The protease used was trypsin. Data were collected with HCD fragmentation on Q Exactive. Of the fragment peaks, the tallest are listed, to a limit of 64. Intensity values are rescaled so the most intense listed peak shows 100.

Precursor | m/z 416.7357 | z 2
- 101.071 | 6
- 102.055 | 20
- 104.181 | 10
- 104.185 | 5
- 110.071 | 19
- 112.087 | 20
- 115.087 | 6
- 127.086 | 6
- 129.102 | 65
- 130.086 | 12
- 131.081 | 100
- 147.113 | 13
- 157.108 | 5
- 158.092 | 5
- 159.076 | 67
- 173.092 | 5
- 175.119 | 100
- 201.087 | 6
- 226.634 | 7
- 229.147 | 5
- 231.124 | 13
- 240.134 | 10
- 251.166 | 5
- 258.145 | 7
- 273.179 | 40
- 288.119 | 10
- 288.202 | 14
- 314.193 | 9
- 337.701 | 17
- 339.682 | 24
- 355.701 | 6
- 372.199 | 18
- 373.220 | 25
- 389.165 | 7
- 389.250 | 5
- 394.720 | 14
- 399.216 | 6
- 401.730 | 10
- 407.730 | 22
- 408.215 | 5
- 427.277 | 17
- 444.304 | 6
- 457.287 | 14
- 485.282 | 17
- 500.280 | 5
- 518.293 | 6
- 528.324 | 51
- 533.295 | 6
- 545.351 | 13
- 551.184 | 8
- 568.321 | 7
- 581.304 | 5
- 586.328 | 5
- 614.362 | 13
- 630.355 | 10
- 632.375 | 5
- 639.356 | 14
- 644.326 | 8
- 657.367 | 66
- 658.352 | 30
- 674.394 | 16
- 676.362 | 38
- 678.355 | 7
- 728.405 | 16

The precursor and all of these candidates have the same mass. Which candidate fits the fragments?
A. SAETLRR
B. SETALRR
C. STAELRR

A, namely SAETLRR. Compare the matched b and y ions: 11 for A, 5 for B and 5 for C.

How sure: 98%
Peak identities:
102.055,Imm-E
112.087,Imm-R-NH3
131.081,a_2
157.108,y_1-H2O
158.092,y_1-NH3
159.076,b_2
173.092,internal AE-CO
175.119,y_1
201.087,internal AE
273.179,y_4^2
288.119,b_3
314.193,y_2-NH3
337.701,y_5^2
373.220,y_6^2
389.165,b_4
407.730,precursor-H2O^2
427.277,y_3-NH3
444.304,y_3
500.280,internal ETLR
528.324,y_4-NH3
545.351,y_4
630.355,a_6
657.367,y_5-NH3
658.352,b_6
674.394,y_5
728.405,y_6-NH3